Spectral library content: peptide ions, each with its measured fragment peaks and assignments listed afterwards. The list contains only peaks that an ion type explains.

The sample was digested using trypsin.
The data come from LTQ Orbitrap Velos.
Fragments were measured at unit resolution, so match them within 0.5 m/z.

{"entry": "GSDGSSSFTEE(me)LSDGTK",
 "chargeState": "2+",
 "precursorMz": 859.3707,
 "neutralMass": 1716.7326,
 "productMz": [305.20,386.17,420.27,507.30,508.26,620.37,707.32,725.35,763.44,764.46,787.54,808.36,892.46,893.48,937.37,993.47,994.52,1140.48,1141.56,1193.48,1211.52,1227.56,1228.58,1314.57,1315.60],
 "height": [132,131,174,685,186,362,203,143,531,203,184,198,519,216,166,999,463,647,370,182,194,534,345,418,279],
 "label": ["y3","b5-H2O","y4","y5","y5 isotope","y6","b8-H2O","b8","y7","y7 isotope","y15(2+)","b9-H2O","y8","y8 isotope","b10-H2O","y9","y9 isotope","y10","y10 isotope","b12-H2O","b12","y11","y11 isotope","y12","y12 isotope"]}
P(correct): 90%